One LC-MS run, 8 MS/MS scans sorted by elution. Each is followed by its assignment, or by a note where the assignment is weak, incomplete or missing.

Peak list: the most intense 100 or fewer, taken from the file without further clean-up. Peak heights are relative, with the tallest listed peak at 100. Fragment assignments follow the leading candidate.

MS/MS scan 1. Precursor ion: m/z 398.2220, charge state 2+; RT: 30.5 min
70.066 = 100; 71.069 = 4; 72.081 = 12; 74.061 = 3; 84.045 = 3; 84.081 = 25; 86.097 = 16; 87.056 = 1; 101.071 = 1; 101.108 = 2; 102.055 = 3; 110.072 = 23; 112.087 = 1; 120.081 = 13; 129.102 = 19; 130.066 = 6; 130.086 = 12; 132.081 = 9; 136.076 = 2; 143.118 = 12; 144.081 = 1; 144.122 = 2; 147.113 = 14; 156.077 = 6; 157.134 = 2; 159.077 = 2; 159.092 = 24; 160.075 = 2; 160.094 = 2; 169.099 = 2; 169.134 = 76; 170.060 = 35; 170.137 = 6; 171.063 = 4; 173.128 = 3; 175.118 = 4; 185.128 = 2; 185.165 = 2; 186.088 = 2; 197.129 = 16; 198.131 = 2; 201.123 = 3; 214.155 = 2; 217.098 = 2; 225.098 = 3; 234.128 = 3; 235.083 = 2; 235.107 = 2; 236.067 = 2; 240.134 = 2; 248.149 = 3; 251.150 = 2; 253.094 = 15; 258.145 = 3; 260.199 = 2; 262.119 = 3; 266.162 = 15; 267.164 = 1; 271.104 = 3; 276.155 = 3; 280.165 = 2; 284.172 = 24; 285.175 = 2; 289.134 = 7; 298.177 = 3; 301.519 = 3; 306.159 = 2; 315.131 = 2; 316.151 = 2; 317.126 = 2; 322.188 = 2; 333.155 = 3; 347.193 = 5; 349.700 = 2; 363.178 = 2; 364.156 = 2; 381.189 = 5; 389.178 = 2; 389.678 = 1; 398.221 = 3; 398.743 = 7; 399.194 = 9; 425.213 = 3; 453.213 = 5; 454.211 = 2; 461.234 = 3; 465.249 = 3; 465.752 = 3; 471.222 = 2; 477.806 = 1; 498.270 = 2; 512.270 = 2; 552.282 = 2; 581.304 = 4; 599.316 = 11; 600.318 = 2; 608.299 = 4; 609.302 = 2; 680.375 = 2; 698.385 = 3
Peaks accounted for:
- 147.113: y1
- 284.172: y2
- 498.270: y4
- 599.316: y5
- 698.385: y6
- 349.700: y6++
- 197.129: b2
- 298.177: b3
- 512.270: b5
- 129.102: y1-H2O
- 130.086: y1-NH3
- 266.162: y2-H2O
- 381.189: y3-H2O
- 581.304: y5-H2O
- 680.375: y6-H2O
- 280.165: b3-H2O
- 169.134: a2
- 398.221: prec++
- 173.128: internal VT-CO
- 201.123: internal VT
- 225.098: internal DH-CO
- 253.094: internal DH
- 316.151: internal TVD
- 453.213: internal TVDH
- 70.066: Imm-P
- 72.081: Imm-V
- 74.061: Imm-T
- 84.081: Imm-K-NH3
- 101.108: Imm-K
- 110.072: Imm-H
- 71.069: Imm-P isotope
- 170.137: a2 isotope
- 198.131: b2 isotope
- 267.164: y2-H2O isotope
- 285.175: y2 isotope
- 600.318: y5 isotope
Possible sequences: {"PVTVDHK": "95%"}
Chemical formula: C35H58N10O11 | Bonds covered: 5 of 6 | Observed mass: 794.429 Da | Stretches of unproven order: V4-D5

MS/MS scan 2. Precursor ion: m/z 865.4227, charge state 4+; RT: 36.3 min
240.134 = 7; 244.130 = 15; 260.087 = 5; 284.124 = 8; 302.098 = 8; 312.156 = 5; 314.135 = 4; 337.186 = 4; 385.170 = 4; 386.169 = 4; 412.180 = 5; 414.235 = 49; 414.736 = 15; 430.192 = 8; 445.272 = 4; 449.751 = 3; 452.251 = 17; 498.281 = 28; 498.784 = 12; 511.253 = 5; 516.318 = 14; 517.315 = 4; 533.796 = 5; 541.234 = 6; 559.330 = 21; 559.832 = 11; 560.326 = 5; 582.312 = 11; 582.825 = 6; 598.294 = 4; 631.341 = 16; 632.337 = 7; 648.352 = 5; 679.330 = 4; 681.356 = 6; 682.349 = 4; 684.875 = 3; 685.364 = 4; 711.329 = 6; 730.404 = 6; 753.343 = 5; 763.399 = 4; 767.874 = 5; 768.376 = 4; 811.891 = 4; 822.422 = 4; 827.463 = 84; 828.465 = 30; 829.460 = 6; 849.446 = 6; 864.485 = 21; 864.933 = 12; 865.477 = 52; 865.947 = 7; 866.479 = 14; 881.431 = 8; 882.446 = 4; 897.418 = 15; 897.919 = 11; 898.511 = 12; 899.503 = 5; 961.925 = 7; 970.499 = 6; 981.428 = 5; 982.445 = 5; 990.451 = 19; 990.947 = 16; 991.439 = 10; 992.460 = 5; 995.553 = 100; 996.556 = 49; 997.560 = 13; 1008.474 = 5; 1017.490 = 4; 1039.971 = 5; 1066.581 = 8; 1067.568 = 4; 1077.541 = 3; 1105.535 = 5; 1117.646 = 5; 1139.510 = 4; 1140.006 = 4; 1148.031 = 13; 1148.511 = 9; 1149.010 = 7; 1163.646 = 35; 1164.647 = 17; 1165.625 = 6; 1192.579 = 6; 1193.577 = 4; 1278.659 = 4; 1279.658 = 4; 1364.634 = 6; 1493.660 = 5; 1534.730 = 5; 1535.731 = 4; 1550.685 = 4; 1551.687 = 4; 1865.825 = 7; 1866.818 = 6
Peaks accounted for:
- 445.272: y4
- 516.318: y5
- 631.341: y6
- 730.404: y7
- 827.463: y8
- 414.235: y8++
- 898.511: y9
- 449.751: y9++
- 995.553: y10
- 498.281: y10++
- 1066.581: y11
- 533.796: y11++
- 1163.646: y12
- 1278.659: y13
- 302.098: b3
- 430.192: b4
- 753.343: b7
- 881.431: b8
- 1077.541: b10
- 1192.579: b11
- 711.329: b13++
- 1534.730: b14
- 767.874: b14++
- 897.418: b17++
- 961.925: b18++
- 990.451: b19++
- 1039.971: b20++
- 1148.031: b22++
- 1364.634: b27++
- 681.356: y14-H2O++
- 412.180: b4-H2O
- 981.428: b19-H2O++
- 1139.510: b22-NH3++
- 240.134: internal APA
- 244.130: internal DK
- 260.087: internal SGD
- 284.124: internal DPA
- 312.156: internal PVD
- 314.135: internal TDP
- 337.186: internal PAPA
- 385.170: internal TDPA
- 386.169: internal DAQA
- 452.251: internal KPPE
- 511.253: internal PVDAQ
- 414.736: y8++ isotope
- 498.784: y10++ isotope
- 768.376: b14++ isotope
- 828.465: y8 isotope
- 897.919: b17++ isotope
- 990.947: b19++ isotope
- 996.556: y10 isotope
- 997.560: y10 2nd isotope
- 1140.006: b22-NH3++ isotope
- 1164.647: y12 isotope
- 1193.577: b11 isotope
- 1279.658: y13 isotope
- 1535.731: b14 isotope
Possible sequences: {"DADKPPEKPVDNDISGDEGVTDPAPAPVDAQAVK selected as M+1": "99%"}
Chemical formula: C147H233N39O57 | Bonds covered: 22 of 33 | Observed mass: 3457.662 Da (M+1 peak) | Stretches of unproven order: D1-D3, P5-E7, P9-V10, N12-D13, S15-D17, Q31-K34

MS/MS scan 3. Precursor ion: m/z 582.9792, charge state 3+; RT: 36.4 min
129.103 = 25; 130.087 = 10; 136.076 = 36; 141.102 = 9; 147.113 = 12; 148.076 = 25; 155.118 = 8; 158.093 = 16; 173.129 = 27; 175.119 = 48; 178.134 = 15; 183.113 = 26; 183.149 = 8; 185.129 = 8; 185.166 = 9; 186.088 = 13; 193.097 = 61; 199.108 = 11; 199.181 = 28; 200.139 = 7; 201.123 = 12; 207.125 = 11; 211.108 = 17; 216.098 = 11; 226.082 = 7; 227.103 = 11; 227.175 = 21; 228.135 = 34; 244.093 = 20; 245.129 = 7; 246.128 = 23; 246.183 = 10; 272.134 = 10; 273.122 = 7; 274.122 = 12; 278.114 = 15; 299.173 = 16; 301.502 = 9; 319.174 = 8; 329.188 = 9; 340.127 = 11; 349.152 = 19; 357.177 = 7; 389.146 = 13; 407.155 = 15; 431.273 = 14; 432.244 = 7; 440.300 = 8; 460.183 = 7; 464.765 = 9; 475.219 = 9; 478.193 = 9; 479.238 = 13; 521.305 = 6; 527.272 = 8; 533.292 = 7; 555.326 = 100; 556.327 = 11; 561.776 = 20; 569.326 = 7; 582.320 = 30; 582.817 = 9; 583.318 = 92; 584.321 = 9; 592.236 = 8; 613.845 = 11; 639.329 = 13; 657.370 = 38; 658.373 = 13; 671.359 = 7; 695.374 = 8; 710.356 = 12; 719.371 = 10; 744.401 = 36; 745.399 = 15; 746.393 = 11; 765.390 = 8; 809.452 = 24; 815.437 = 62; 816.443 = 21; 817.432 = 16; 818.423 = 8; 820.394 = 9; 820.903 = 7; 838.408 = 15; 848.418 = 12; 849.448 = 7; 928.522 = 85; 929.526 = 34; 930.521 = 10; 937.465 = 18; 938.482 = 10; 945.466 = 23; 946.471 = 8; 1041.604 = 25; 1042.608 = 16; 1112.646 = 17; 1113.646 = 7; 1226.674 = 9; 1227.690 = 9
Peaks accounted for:
- 175.119: y1
- 431.273: y3
- 657.370: y5
- 329.188: y5++
- 744.401: y6
- 815.437: y7
- 928.522: y8
- 464.765: y8++
- 1041.604: y9
- 521.305: y9++
- 1112.646: y10
- 1226.674: y11
- 613.845: y11++
- 695.374: y12++
- 228.135: b2
- 357.177: b3
- 158.093: y1-NH3
- 211.108: b2-NH3
- 200.139: a2
- 299.173: internal NAI
- 349.152: internal YNA
- 389.146: internal NEY-H2O
- 407.155: internal NEY
- 478.193: internal EYNA
- 136.076: Imm-Y
- 658.373: y5 isotope
- 745.399: y6 isotope
- 816.443: y7 isotope
- 929.526: y8 isotope
- 930.521: y8 2nd isotope
- 1042.608: y9 isotope
- 1113.646: y10 isotope
Possible sequences: {"INEYNAILASPEKQR selected as M+1": "99%"}
Chemical formula: C76H124N22O25 | Bonds covered: 11 of 14 | Observed mass: 1745.916 Da (M+1 peak) | Stretches of unproven order: I1-N2, P11-E12, K13-Q14

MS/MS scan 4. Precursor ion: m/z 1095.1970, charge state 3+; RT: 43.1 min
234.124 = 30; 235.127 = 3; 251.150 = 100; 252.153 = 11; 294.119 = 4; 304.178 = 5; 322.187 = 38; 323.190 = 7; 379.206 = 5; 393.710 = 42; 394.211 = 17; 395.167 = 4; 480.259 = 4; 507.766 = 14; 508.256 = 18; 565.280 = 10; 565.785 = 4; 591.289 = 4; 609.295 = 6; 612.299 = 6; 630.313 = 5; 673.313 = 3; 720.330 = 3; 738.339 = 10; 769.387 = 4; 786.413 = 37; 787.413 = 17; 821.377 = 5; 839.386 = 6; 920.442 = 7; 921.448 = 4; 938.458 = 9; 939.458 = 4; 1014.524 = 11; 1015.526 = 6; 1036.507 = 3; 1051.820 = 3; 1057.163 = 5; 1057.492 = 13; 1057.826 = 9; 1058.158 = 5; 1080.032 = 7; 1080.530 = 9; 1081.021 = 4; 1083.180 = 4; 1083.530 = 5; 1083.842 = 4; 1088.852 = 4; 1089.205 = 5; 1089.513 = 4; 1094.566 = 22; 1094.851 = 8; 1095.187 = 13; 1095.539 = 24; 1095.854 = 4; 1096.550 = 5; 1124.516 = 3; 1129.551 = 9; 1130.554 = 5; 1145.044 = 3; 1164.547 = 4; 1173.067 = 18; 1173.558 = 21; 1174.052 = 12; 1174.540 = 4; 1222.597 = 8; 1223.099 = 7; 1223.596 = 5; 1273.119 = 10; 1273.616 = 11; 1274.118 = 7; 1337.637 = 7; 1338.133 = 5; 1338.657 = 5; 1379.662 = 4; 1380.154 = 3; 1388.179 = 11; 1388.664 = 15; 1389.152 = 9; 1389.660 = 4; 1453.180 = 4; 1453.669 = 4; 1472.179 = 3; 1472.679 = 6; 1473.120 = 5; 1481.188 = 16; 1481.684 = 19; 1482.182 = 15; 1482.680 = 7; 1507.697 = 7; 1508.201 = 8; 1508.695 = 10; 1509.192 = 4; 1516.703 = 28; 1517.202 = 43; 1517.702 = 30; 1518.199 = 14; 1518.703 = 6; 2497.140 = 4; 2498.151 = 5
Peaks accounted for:
- 786.413: y6
- 393.710: y6++
- 1014.524: y8
- 507.766: y8++
- 1129.551: y9
- 565.280: y9++
- 673.313: y11++
- 1036.507: y18++
- 1080.032: y19++
- 1173.067: y21++
- 1222.597: y22++
- 1273.119: y23++
- 1337.637: y24++
- 1388.179: y25++
- 1481.188: y27++
- 1516.703: y28++
- 1057.163: y29+++
- 251.150: b2
- 322.187: b3
- 379.206: b4
- 508.256: b5
- 609.295: b6
- 738.339: b7
- 839.386: b8
- 938.458: b9
- 1124.516: b11
- 2497.140: b24
- 769.387: y6-NH3
- 1164.547: y21-NH3++
- 1379.662: y25-NH3++
- 1472.179: y27-H2O++
- 1507.697: y28-H2O++
- 304.178: b3-H2O
- 591.289: b6-H2O
- 720.330: b7-H2O
- 821.377: b8-H2O
- 920.442: b9-H2O
- 480.259: a5
- 1088.852: prec-H2O+++
- 1089.205: prec-NH3+++
- 395.167: internal HAGE
- 252.153: b2 isotope
- 323.190: b3 isotope
- 394.211: y6++ isotope
- 565.785: y9++ isotope
- 787.413: y6 isotope
- 921.448: b9-H2O isotope
- 939.458: b9 isotope
- 1015.526: y8 isotope
- 1057.492: y29+++ isotope
- 1057.826: y29+++ 2nd isotope
- 1058.158: y29+++ 3rd isotope
- 1080.530: y19++ isotope
- 1130.554: y9 isotope
- 1223.099: y22++ isotope
- 1223.596: y22++ 2nd isotope
- 1273.616: y23++ isotope
- 1274.118: y23++ 2nd isotope
- 1338.133: y24++ isotope
- 1380.154: y25-NH3++ isotope
- 1472.679: y27-H2O++ isotope
- 1481.684: y27++ isotope
- 1482.182: y27++ 2nd isotope
- 1482.680: y27++ 3rd isotope
- 1508.201: y28-H2O++ isotope
- 1508.695: y28-H2O++ 2nd isotope
- 1509.192: y28-H2O++ 3rd isotope
- 1517.202: y28++ isotope
- 1517.702: y28++ 2nd isotope
- 1518.199: y28++ 3rd isotope
- 2498.151: b24 isotope
Possible sequences: {"LHAGETETVGESGTQIVVETDDIDHFGNRR selected as M+1": "99%"}
Chemical formula: C137H216N42O52 | Bonds covered: 15 of 29 | Observed mass: 3282.569 Da (M+1 peak) | Stretches of unproven order: G10-E11, G13-E19, T20-D21, I23-D24, H25-R30

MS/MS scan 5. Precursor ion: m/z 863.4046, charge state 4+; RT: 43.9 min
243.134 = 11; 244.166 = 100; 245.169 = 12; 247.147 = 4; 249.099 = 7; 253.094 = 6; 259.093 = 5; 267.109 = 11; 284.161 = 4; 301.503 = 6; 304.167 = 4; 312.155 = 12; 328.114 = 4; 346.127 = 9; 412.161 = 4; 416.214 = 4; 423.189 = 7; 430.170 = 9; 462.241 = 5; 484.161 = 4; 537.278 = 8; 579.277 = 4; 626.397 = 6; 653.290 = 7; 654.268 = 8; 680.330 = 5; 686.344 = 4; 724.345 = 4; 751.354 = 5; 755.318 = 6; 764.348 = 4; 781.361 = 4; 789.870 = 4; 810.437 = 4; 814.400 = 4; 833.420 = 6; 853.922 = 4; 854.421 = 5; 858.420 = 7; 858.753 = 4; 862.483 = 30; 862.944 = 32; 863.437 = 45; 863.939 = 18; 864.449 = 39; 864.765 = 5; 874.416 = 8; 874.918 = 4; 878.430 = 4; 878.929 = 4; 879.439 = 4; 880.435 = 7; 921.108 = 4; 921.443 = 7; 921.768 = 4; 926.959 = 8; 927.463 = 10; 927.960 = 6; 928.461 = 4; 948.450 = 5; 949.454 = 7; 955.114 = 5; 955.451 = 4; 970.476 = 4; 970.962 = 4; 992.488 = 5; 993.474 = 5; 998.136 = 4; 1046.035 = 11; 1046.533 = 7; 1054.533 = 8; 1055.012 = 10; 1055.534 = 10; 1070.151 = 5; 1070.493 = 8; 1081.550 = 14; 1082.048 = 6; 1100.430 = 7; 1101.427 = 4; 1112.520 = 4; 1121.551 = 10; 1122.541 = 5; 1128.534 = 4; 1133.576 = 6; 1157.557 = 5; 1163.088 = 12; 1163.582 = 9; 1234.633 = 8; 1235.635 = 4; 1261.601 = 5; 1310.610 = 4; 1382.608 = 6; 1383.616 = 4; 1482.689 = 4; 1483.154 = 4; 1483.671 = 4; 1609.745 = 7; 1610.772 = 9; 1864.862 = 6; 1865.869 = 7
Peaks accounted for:
- 244.166: y2
- 416.214: y4
- 579.277: y5
- 680.330: y6
- 751.354: y7
- 992.488: y9
- 1121.551: y10
- 1234.633: y11
- 686.344: y12++
- 814.400: y16++
- 878.430: y18++
- 926.959: y19++
- 970.476: y20++
- 1054.533: y22++
- 921.108: y28+++
- 243.134: b2
- 1482.689: y14-NH3
- 1610.772: y16-NH3
- 312.155: b3-H2O
- 484.161: internal C[+57.0215]AHD
- 245.169: y2 isotope
- 878.929: y18++ isotope
- 879.439: y18++ 2nd isotope
- 921.443: y28+++ isotope
- 927.463: y19++ isotope
- 927.960: y19++ 2nd isotope
- 928.461: y19++ 3rd isotope
- 1235.635: y11 isotope
Possible sequences: {"ELSEETGLC[+57.0215]AHDPASPGAAGGAHLEQLATYGDPK selected as M+1": "99%"}
Chemical formula: C146H225N41O54S | Bonds covered: 16 of 33 | Observed mass: 3449.589 Da (M+1 peak) | Stretches of unproven order: E1-L2, S3-T6, G7-D12, P13-A14, G17-A18, A19-A22, Q26-L27, G31-D32, P33-K34

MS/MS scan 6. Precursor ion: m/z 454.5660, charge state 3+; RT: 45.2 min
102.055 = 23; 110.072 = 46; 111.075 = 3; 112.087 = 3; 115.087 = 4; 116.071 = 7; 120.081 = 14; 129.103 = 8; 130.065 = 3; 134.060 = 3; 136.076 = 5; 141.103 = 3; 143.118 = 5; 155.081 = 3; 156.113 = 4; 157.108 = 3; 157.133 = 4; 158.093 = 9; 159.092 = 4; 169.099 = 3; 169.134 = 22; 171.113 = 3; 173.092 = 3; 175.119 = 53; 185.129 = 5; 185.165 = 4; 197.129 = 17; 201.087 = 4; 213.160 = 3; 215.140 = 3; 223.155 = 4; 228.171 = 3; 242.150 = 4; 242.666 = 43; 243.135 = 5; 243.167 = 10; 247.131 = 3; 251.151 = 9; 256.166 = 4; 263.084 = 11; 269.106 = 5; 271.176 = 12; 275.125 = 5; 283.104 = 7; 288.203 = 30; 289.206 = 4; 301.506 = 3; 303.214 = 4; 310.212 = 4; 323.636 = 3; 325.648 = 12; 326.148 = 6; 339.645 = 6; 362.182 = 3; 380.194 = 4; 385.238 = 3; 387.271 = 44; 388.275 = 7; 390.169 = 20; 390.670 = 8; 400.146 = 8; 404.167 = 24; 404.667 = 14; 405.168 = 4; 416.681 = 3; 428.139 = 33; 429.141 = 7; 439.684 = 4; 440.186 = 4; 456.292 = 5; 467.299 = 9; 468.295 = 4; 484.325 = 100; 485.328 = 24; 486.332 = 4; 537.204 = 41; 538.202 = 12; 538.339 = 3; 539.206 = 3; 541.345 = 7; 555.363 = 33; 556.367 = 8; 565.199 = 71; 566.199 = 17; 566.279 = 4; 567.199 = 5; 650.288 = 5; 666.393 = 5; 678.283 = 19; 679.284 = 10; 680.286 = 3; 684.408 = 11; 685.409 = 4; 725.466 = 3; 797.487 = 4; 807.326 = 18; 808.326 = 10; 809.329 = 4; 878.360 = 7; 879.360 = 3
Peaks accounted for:
- 175.119: y1
- 288.203: y2
- 387.271: y3
- 484.325: y4
- 242.666: y4++
- 555.363: y5
- 684.408: y6
- 797.487: y7
- 428.139: b3
- 565.199: b4
- 283.104: b4++
- 678.283: b5
- 339.645: b5++
- 807.326: b6
- 404.167: b6++
- 878.360: b7
- 439.684: b7++
- 157.108: y1-H2O
- 158.093: y1-NH3
- 271.176: y2-NH3
- 467.299: y4-NH3
- 538.339: y5-NH3
- 666.393: y6-H2O
- 263.084: a2
- 400.146: a3
- 537.204: a4
- 650.288: a5
- 141.103: internal AP-CO
- 169.099: internal AP
- 169.134: internal PV-CO
- 173.092: internal EA-CO
- 185.165: internal VL-CO
- 197.129: internal PV
- 201.087: internal EA
- 213.160: internal VL
- 215.140: internal LE-CO
- 223.155: internal HL-CO
- 243.135: internal LE
- 247.131: internal HH-CO
- 251.151: internal HL
- 275.125: internal HH
- 310.212: internal PVL
- 362.182: internal HLE-H2O
- 380.194: internal HLE
- 102.055: Imm-E
- 110.072: Imm-H
- 112.087: Imm-R-NH3
- 120.081: Imm-F
- 111.075: Imm-H isotope
- 243.167: y4++ isotope
- 289.206: y2 isotope
- 388.275: y3 isotope
- 404.667: b6++ isotope
- 405.168: b6++ 2nd isotope
- 429.141: b3 isotope
- 440.186: b7++ isotope
- 485.328: y4 isotope
- 486.332: y4 2nd isotope
- 538.202: a4 isotope
- 539.206: a4 2nd isotope
- 556.367: y5 isotope
- 566.199: b4 isotope
- 567.199: b4 2nd isotope
- 679.284: b5 isotope
- 680.286: b5 2nd isotope
- 685.409: y6 isotope
- 808.326: b6 isotope
- 809.329: b6 2nd isotope
- 879.360: b7 isotope
Possible sequences: {"C[+39.9949]FHHLEAPVLR": "70%", "something unlisted": "30%"}
Observed mass: 1360.676 Da

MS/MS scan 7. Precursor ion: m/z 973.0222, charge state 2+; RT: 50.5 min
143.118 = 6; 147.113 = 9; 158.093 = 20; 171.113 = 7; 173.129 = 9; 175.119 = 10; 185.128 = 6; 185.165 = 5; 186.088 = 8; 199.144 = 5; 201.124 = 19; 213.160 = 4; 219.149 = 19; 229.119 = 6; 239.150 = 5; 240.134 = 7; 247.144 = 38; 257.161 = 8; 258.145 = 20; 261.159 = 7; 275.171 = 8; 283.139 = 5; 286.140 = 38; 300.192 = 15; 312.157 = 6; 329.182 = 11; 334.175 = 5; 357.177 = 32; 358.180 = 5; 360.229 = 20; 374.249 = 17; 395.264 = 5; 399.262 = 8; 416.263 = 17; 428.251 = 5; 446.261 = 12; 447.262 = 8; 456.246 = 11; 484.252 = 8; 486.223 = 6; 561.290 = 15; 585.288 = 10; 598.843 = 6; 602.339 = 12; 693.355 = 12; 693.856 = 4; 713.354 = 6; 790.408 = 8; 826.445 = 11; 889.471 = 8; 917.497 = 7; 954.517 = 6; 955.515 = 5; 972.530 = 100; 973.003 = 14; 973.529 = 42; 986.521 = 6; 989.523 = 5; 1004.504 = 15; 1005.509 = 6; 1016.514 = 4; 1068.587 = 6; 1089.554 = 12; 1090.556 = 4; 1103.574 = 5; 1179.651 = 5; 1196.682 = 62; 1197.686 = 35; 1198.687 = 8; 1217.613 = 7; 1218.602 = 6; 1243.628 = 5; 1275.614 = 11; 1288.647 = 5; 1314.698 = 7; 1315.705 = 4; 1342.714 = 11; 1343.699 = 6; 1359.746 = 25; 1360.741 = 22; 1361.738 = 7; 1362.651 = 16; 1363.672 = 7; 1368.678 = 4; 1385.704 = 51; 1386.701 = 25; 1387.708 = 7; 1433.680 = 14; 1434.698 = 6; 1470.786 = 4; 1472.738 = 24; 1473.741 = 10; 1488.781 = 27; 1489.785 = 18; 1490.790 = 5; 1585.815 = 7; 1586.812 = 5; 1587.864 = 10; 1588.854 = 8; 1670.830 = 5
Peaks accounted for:
- 147.113: y1
- 275.171: y2
- 602.339: y5
- 1196.682: y10
- 598.843: y10++
- 1359.746: y11
- 1488.781: y12
- 1587.864: y13
- 286.140: b3
- 357.177: b4
- 456.246: b5
- 585.288: b6
- 1243.628: b11
- 1342.714: b12
- 257.161: y2-H2O
- 1179.651: y10-NH3
- 1470.786: y12-H2O
- 258.145: a3
- 329.182: a4
- 428.251: a5
- 1314.698: a12
- 358.180: b4 isotope
- 1197.686: y10 isotope
- 1198.687: y10 2nd isotope
- 1315.705: a12 isotope
- 1360.741: y11 isotope
- 1361.738: y11 2nd isotope
- 1489.785: y12 isotope
- 1490.790: y12 2nd isotope
Possible sequences: {"GDLAVEYPLERVPMVQK selected as M+1": "99%"}
Chemical formula: C87H142N22O26S | Bonds covered: 9 of 16 | Observed mass: 1944.030 Da (M+1 peak) | Stretches of unproven order: G1-L3, P8-R11, P13-V15

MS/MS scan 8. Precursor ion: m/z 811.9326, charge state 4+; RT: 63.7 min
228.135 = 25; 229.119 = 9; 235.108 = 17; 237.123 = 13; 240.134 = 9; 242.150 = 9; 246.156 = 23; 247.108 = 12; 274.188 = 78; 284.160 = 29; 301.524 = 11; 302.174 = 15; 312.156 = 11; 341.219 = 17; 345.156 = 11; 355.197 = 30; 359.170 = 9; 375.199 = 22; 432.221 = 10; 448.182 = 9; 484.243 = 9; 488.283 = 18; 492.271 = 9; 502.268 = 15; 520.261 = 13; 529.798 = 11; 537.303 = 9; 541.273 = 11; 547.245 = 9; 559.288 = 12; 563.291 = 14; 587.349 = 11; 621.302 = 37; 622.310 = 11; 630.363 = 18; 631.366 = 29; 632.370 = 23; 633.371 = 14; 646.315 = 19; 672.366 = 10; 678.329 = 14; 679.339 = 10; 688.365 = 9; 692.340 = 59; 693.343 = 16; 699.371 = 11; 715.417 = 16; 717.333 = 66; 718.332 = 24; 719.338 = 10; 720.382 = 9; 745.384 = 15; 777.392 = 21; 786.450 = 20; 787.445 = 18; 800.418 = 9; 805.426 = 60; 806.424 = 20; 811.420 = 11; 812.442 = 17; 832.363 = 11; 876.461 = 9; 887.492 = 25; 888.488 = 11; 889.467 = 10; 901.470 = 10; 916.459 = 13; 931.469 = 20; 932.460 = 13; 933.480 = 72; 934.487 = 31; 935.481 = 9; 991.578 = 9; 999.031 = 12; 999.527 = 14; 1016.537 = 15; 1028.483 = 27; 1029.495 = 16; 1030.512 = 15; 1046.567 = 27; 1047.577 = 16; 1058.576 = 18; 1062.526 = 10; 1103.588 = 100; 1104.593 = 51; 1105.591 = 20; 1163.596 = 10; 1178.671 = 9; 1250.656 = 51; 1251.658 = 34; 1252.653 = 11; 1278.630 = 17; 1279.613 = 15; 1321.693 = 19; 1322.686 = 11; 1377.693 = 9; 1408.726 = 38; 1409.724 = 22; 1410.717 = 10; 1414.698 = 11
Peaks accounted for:
- 563.291: y5
- 678.329: y6
- 777.392: y7
- 876.461: y8
- 1062.526: y10
- 901.470: y26+++
- 999.031: b19++
- 1046.567: b20-H2O++
- 679.339: y6 isotope
- 999.527: b19++ isotope
Possible sequences: {"IELKGDDGSTTVLRESVPVLAGEVVDASVMR selected as M+2": "85%", "something unlisted": "15%"}
Chemical formula: C138H236N38O49S | Bonds covered: 7 of 30 | Observed mass: 3243.701 Da (M+2 peak) | Stretches of unproven order: I1-G5, D6-V19, L20-A21, G22-E23, A27-R31

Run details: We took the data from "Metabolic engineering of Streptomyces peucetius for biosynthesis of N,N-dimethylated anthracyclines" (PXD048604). Species of origin: Streptomyces peucetius subsp. caesius. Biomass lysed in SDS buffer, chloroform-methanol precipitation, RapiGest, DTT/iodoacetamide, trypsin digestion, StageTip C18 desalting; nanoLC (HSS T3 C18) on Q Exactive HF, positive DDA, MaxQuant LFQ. Enzymatic digestion was performed using trypsin. Data were collected with HCD fragmentation on Q Exactive HF.